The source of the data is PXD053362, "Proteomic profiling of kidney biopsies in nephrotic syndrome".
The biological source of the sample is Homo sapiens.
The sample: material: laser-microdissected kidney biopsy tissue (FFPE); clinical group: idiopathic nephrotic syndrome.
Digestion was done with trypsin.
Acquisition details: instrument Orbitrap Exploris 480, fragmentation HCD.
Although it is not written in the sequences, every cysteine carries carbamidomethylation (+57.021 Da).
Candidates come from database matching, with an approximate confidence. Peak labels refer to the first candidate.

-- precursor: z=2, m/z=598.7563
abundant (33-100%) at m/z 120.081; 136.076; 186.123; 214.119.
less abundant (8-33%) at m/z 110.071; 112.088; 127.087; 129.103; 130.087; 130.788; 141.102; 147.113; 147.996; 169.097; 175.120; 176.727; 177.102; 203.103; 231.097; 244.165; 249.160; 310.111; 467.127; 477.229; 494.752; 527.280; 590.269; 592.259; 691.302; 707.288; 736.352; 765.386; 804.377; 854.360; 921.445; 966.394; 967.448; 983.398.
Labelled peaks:
  147.113 y1
  477.229 y4
  592.259 y5
  707.288 y6
  854.360 y7
  983.398 y8
  214.119 b2
  129.103 y1-H2O
  130.087 y1-NH3
  186.123 a2
  120.081 F immonium
Likeliest peptide: NVEFDDSQDK - near certain, 99%
Modifications: none
Error: -1.1 ppm
Cleavages seen: 6 of 9
Organism: Homo sapiens
Neutral mass: 1195.498 Da
Cleavage: one end was not made by the enzyme